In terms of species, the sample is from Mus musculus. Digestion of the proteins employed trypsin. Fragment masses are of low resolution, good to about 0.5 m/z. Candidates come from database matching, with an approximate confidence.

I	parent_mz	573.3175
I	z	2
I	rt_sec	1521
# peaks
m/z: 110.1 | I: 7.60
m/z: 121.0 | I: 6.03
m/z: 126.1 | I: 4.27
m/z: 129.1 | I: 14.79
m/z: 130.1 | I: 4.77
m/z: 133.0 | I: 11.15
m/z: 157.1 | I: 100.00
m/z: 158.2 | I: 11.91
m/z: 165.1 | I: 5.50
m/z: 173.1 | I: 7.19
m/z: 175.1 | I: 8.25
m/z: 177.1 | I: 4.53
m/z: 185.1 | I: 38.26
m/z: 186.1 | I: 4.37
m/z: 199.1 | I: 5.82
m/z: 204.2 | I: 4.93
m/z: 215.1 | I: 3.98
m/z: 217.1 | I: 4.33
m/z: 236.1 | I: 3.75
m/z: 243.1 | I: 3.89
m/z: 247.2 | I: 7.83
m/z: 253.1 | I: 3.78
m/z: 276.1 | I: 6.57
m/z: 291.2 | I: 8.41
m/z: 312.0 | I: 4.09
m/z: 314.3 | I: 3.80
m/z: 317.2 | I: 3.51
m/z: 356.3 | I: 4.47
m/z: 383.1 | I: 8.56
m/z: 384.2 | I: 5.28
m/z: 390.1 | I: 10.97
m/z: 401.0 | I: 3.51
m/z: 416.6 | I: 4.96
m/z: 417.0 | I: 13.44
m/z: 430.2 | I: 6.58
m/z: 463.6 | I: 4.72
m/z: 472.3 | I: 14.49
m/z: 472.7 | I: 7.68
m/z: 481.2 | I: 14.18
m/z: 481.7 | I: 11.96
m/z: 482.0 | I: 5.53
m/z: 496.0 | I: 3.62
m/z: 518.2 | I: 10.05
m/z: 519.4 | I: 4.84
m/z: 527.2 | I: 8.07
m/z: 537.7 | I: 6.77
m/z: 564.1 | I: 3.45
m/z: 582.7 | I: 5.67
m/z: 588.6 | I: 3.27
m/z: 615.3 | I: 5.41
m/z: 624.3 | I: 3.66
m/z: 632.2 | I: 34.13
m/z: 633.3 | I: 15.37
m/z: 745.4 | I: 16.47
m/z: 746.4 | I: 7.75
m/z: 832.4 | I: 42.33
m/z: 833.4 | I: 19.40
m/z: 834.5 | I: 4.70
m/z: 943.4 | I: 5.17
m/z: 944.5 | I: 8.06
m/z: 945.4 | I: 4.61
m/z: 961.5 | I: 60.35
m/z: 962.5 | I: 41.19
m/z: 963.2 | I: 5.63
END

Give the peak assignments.
157.1 a2
961.5 y8
832.4 y7
962.5 y8 iso1
185.1 b2
632.2 y5
833.4 y7 iso1
745.4 y6
633.3 y5 iso1
472.3 y8-18^2+
481.2 y8^2+
417.0 y7^2+
390.1 y3
518.2 y4
383.1 b4-18
175.1 y1
944.5 y8-17
746.4 y6 iso1
276.1 y2
615.3 y5-17
945.4 y8-17 iso1
401.0 b4

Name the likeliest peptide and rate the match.
AIESINKNTR
Estimated confidence: 99%
Could also be: none in contention